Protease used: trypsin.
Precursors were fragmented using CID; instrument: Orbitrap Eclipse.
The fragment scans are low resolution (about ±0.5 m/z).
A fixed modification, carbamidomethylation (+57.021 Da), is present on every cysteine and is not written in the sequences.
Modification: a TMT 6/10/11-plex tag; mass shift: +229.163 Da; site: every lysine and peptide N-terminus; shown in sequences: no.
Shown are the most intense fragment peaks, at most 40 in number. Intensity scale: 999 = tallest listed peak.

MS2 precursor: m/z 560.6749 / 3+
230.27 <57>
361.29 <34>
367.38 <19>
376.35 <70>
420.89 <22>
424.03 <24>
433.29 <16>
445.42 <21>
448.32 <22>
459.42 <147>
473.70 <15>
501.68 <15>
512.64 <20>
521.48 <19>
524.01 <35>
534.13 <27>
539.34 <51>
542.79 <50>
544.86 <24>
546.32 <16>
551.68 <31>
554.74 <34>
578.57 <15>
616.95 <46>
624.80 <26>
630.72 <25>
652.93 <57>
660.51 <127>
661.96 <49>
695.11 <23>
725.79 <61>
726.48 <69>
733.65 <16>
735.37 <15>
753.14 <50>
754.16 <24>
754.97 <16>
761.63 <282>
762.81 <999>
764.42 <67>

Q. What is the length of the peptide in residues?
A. It has 8 residues.

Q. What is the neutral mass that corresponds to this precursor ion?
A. By the relation M = (m/z − 1.00728) × 3, M is 1679.003 Da.

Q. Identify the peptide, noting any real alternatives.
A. MSWEALKK
ID confidence: 99%

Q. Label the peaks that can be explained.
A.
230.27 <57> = ?
361.29 <34> = b1
367.38 <19> = ?
376.35 <70> = y1
420.89 <22> = ?
424.03 <24> = ?
433.29 <16> = ?
445.42 <21> = ?
448.32 <22> = b2
459.42 <147> = y4++
473.70 <15> = ?
501.68 <15> = ?
512.64 <20> = ?
521.48 <19> = ?
524.01 <35> = y5++
534.13 <27> = ?
539.34 <51> = ?
542.79 <50> = ?
544.86 <24> = ?
546.32 <16> = ?
551.68 <31> = ?
554.74 <34> = ?
578.57 <15> = ?
616.95 <46> = y6++
624.80 <26> = ?
630.72 <25> = ?
652.93 <57> = b7++
660.51 <127> = y7++
661.96 <49> = ?
695.11 <23> = ?
725.79 <61> = ?
726.48 <69> = ?
733.65 <16> = ?
735.37 <15> = ?
753.14 <50> = ?
754.16 <24> = ?
754.97 <16> = ?
761.63 <282> = ?
762.81 <999> = ?
764.42 <67> = ?

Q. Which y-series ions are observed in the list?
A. y1, y4, y5, y6 and y7.